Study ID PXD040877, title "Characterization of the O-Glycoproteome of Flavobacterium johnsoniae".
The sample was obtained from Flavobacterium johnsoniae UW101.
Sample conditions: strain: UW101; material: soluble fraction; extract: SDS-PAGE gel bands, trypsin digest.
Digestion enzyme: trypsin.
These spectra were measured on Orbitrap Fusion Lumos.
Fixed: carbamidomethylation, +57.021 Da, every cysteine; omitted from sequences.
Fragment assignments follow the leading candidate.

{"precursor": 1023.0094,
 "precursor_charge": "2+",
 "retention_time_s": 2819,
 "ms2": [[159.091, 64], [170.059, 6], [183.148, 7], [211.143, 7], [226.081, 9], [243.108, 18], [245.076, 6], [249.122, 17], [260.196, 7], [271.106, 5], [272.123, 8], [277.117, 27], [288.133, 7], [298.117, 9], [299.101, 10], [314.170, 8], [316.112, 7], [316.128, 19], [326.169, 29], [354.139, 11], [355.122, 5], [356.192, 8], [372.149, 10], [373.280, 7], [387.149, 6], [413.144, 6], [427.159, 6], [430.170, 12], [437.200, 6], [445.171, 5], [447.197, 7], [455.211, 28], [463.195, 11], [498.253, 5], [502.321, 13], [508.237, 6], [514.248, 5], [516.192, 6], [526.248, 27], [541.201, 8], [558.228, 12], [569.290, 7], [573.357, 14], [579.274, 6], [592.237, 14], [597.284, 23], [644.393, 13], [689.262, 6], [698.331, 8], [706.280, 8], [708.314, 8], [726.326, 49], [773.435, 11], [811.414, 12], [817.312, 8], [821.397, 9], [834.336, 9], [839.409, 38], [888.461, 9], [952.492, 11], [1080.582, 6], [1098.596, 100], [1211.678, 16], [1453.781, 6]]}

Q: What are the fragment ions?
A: 260.196 (y2) | 373.280 (y3) | 502.321 (y4) | 573.357 (y5) | 644.393 (y6) | 773.435 (y7) | 888.461 (y8) | 1098.596 (y10) | 1211.678 (y11) | 1453.781 (y13) | 277.117 (b2) | 463.195 (b3) | 592.237 (b4) | 706.280 (b5) | 834.336 (b6) | 1080.582 (y10-H2O) | 817.312 (b6-NH3) | 249.122 (a2) | 183.148 (int(IP-CO)) | 211.143 (int(IP)) | 243.108 (int(NQ)) | 245.076 (int(DE)) | 272.123 (int(EAA)) | 288.133 (int(EW-CO)) | 298.117 (int(EW-H2O)) | 314.170 (int(AEL)) | 316.112 (int(DEA)) | 316.128 (int(EW)) | 326.169 (int(PLD)) | 354.139 (int(ENQ-H2O)) | 356.192 (int(NQI)) | 372.149 (int(ENQ)) | 387.149 (int(DEAA)) | 427.159 (int(EWE-H2O)) | 430.170 (int(WEN)) | 445.171 (int(EWE)) | 455.211 (int(PLDE)) | 526.248 (int(PLDEA)) | 558.228 (int(WENQ)) | 597.284 (int(PLDEAA)) | 159.091 (immonium W)

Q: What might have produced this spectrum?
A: FEWENQIPLDEAAELLK, probability 99%

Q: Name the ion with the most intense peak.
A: m/z 1098.596: y10, the last 10 residues (PLDEAAELLK), charge 1+.

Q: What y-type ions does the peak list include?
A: y2, y3, y4, y5, y6, y7, y8, y10, y11 and y13.

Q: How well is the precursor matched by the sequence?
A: The expected m/z is 1023.0149, making the error -5.4 ppm.

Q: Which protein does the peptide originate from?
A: Adenylate cyclase (Fjoh_2791, A5FG60), residues 63 to 79.